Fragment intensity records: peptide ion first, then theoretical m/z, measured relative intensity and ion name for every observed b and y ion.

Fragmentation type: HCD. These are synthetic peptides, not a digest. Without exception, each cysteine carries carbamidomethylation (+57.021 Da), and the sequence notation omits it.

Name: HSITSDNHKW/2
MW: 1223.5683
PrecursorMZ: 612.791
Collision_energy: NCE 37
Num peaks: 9
225.098 100 b2+
333.192 33 y2+
338.182 14 b3+
510.746 17 b9++
641.289 16 b6+
755.332 23 b7+
887.401 9 y7+
1000.485 19 y8+
1087.517 21 y9+

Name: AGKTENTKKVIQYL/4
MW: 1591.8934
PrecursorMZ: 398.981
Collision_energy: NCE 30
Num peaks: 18
129.066 22 b2+
132.102 100 y1+
257.161 20 b3+
295.165 23 y2+
301.151 13 b6++
358.208 20 b4+
412.571 11 y10+++
479.769 26 b9++
487.251 19 b5+
487.940 9 b13+++
529.304 31 b10++
536.308 10 y4+
585.846 26 b11++
601.294 14 b6+
649.875 32 b12++
702.342 11 b7+
830.437 22 b8+
958.532 9 b9+

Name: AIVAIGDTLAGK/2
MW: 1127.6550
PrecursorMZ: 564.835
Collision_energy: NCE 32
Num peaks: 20
147.113 3 y1+
185.128 100 b2+
204.134 13 y2+
275.171 24 y3+
284.197 68 b3+
355.234 44 b4+
387.721 9 y8++
388.255 8 y4+
423.240 1 y9++
468.318 3 b5+
472.774 2 y10++
489.303 18 y5+
604.330 10 y6+
661.352 85 y7+
741.414 2 b8+
774.436 56 y8+
845.473 63 y9+
854.498 1 b9+
944.541 39 y10+
1057.625 1 y11+

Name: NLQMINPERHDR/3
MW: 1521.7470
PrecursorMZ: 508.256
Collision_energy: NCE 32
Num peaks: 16
175.119 26 y1+
228.134 12 b2+
290.146 2 y2+
292.157 2 y4++
356.193 6 b3+
405.204 8 y6++
427.205 5 y3+
462.226 12 y7++
518.768 21 y8++
583.306 2 y4+
584.288 64 y9++
617.311 1 b10++
648.317 100 y10++
704.859 4 y11++
809.401 1 y6+
923.444 1 y7+

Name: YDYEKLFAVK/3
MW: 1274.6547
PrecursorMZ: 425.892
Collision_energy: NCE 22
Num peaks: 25
147.113 8 y1+
159.113 1 y3++
232.647 2 y4++
246.181 3 y2+
279.098 18 b2+
289.189 2 y5++
317.218 7 y3+
350.153 1 b5++
353.237 3 y6++
406.695 1 b6++
417.758 5 y7++
442.161 1 b3+
464.287 11 y4+
480.229 1 b7++
499.289 75 y8++
515.748 1 b8++
556.803 100 y9++
571.203 3 b4+
577.371 6 y5+
699.298 1 b5+
705.466 6 y6+
812.383 1 b6+
834.508 4 y7+
959.451 1 b7+
1030.488 2 b8+

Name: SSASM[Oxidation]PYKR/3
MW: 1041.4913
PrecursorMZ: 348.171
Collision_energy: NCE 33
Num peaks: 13
175.071 8 b2+
175.119 28 y1+
246.108 4 b3+
282.169 14 y4++
303.214 6 y2+
355.686 4 y5++
399.202 6 y6++
434.721 3 y7++
466.277 9 y3+
478.237 1 y8++
563.330 100 y4+
710.365 4 y5+
797.397 5 y6+

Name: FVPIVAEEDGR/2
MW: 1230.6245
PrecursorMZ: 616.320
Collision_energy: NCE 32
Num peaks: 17
175.119 2 y1+
232.140 22 y2+
247.144 9 b2+
344.197 2 b3+
347.167 4 y3+
388.183 1 y7++
444.725 1 y8++
457.281 2 b4+
476.210 8 y4+
493.251 43 y9++
542.785 1 y10++
605.253 15 y5+
676.290 51 y6+
775.358 100 y7+
888.442 19 y8+
985.495 56 y9+
1084.563 1 y10+

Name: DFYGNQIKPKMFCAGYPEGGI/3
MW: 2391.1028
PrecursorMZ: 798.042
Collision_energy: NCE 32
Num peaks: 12
132.102 78 y1+
189.123 43 y2+
246.145 28 y3+
263.103 49 b2+
375.187 6 y4+
426.166 14 b3+
472.240 100 y5+
483.187 8 b4+
597.230 6 b5+
725.289 17 b6+
838.373 14 b7+
960.942 4 b16++

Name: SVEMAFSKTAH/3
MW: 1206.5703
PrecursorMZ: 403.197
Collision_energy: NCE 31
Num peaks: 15
156.077 100 y1+
187.108 40 b2+
227.114 30 y2+
272.148 7 y5++
316.150 3 b3+
328.162 35 y3+
345.682 27 y6++
381.201 30 y7++
446.721 13 y8++
456.257 23 y4+
511.242 6 y9++
543.289 79 y5+
690.357 45 y6+
761.394 53 y7+
892.435 5 y8+

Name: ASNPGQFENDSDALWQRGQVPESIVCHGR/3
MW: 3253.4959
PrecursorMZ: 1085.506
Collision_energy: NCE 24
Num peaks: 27
273.119 12 b3+
527.759 25 y9++
529.230 10 y4+
555.252 20 b6+
702.321 22 b7+
747.883 10 y13++
811.913 20 y14++
828.414 8 y7+
904.952 38 y15++
961.494 15 y16++
997.013 39 y17++
1051.470 13 b19++
1054.510 76 y9+
1054.526 76 y18++
1098.042 35 y19++
1101.004 9 b20++
1153.578 12 y10+
1155.556 23 y20++
1212.577 49 y21++
1214.052 13 b22++
1277.099 65 y22++
1338.658 8 y12+
1350.633 100 y23++
1414.662 14 y24++
1443.173 28 y25++
1443.659 37 b26++
1491.699 50 y26++

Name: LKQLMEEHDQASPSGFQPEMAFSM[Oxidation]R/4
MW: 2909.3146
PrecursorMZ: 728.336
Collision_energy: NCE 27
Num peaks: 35
175.119 3 y1+
205.097 3 y3++
242.186 6 b2+
278.631 2 y4++
322.154 2 y2+
370.245 4 b3+
379.670 3 y6++
409.186 11 y3+
470.894 1 b12+++
483.329 2 b4+
492.717 100 y8++
532.256 2 b14+++
551.263 3 b15+++
556.255 28 y4+
556.747 3 y9++
600.286 4 b16+++
614.369 1 b5+
626.803 4 b10++
627.292 34 y5+
662.322 8 b11++
675.323 3 b18+++
705.838 38 b12++
718.337 2 b19+++
754.364 3 b13++
758.332 37 y6+
797.880 15 b14++
826.391 98 b15++
872.455 3 b7+
887.375 10 y7+
899.925 41 b16++
963.954 41 b17++
984.428 99 y8+
1077.002 4 b19++
1323.636 3 b11+
1410.668 8 b12+

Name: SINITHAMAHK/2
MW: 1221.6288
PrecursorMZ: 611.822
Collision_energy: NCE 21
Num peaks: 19
147.113 14 y1+
201.123 10 b2+
284.172 7 y2+
315.166 31 b3+
355.209 12 y3+
428.250 15 b4+
486.249 9 y4+
511.764 100 y9++
529.298 10 b5+
538.769 35 b10++
557.286 10 y5+
694.345 18 y6+
737.394 7 b7+
795.393 49 y7+
868.435 11 b8+
908.477 14 y8+
939.472 17 b9+
1022.520 24 y9+
1076.531 16 b10+

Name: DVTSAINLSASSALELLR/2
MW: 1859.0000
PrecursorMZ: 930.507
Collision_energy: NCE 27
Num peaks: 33
175.119 8 y1+
215.103 10 b2+
288.203 7 y2+
316.150 9 b3+
401.287 12 y3+
403.182 3 b4+
474.219 27 b5+
530.330 11 y4+
587.304 19 b6+
637.359 1 y12++
643.414 8 y5+
693.901 1 y13++
701.346 10 b7+
714.451 9 y6+
772.936 1 y15++
801.483 17 y7+
814.430 28 b8+
823.460 3 y16++
888.515 36 y8+
901.463 4 b9+
959.552 38 y9+
972.500 2 b10+
1046.584 100 y10+
1059.532 1 b11+
1159.668 29 y11+
1217.601 1 b13+
1273.711 76 y12+
1330.685 1 b14+
1386.795 31 y13+
1457.832 8 y14+
1459.728 1 b15+
1544.864 5 y15+
1645.912 2 y16+

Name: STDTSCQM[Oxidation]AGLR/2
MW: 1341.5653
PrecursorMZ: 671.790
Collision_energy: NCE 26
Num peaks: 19
175.119 24 y1+
189.087 50 b2+
288.203 11 y2+
304.114 27 b3+
345.224 36 y3+
405.162 34 b4+
416.262 31 y4+
426.197 14 y7++
469.713 26 y8++
492.194 7 b5+
520.237 26 y9++
563.297 36 y5+
577.750 37 y10++
628.274 14 y11++
691.356 36 y6+
851.386 61 y7+
938.418 100 y8+
1039.466 31 y9+
1154.493 58 y10+